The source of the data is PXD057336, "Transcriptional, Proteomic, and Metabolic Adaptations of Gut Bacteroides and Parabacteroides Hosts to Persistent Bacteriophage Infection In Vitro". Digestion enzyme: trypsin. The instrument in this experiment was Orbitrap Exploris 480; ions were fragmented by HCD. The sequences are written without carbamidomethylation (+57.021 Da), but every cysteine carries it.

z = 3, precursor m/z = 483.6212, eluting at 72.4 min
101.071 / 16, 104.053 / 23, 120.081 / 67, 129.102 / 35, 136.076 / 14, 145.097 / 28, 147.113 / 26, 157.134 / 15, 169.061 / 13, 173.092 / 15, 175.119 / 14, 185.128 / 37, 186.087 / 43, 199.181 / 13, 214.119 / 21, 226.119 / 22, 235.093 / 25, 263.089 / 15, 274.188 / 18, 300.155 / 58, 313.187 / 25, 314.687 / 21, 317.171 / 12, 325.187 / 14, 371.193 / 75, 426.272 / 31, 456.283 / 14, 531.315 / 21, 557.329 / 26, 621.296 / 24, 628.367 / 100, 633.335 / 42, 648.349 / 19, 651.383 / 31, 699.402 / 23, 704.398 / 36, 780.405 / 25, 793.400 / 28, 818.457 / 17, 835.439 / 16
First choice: VNVLPQVAPPTVSK [high]
PTMs: none
Formula: C66H113N17O19
Mass error: +1.3 ppm
Backbone bonds with an ion: 8 of 13
Assignments:
y6	628.367
y1-H2O	129.102
b4	426.272
b6	651.383
y1	147.113
b3	313.187
y7	699.402
b2	214.119
y6^2	314.687
y5	531.315
Imm-Q	101.071
PQV internal	325.187